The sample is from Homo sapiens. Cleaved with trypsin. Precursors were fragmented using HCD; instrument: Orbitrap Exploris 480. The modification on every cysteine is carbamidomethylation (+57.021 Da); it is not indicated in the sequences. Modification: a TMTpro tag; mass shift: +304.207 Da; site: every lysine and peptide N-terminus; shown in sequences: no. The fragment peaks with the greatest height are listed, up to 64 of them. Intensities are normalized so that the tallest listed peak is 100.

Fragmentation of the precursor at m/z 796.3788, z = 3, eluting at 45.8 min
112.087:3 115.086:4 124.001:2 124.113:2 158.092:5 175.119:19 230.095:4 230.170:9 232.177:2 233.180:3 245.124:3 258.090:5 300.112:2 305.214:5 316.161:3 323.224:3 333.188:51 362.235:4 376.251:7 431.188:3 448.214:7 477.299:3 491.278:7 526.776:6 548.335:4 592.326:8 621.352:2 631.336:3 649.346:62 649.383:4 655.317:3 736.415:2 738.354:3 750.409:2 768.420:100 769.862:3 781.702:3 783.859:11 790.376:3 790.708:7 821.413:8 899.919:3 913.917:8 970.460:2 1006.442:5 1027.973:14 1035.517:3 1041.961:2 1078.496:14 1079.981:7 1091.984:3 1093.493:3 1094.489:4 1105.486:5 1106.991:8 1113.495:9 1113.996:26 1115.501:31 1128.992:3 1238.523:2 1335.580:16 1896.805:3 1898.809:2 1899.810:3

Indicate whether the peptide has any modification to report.
No, none.

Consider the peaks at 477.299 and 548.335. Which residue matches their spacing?
Subtraction gives 71.036, which matches the residue mass of alanine (A) (71.037).

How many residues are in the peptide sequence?
18 residues.

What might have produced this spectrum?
{"ATATSCRPCPCPYIDASR": "very strong, 99%"}

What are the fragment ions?
333.188 (y3), 175.119 (y1), 1335.580 (y11), 1078.496 (y9), 1027.973 (b15++), 783.859 (b11++), 913.917 (b13++), 821.413 (y7), 790.708 (parent-NH3+++), 376.251 (b1), 448.214 (y4), 526.776 (b7++), 305.214 (whole tag), 158.092 (y1-NH3), 1006.442 (y17++), 548.335 (b3), 649.383 (b4), 112.087 (Imm-R-NH3), 245.124 (y2-NH3), 1035.517 (b7-NH3), 655.317 (b9++), 477.299 (b2), 790.376 (parent-H2O+++), 431.188 (y4-NH3), 316.161 (y3-NH3), 970.460 (b14++), 1238.523 (y10), 736.415 (b5)

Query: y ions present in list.
y1, y3, y4, y7, y9, y10, y11 and y17.

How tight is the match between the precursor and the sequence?
The m/z calculates to 796.3790, so the error is -0.3 ppm.

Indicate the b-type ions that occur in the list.
b1, b2, b3, b4, b5, b7, b9, b11, b13, b14 and b15.

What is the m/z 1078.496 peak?
The ion at m/z 1078.496 is y9, corresponding to the last 9 residues (PCPYIDASR), charge 1+.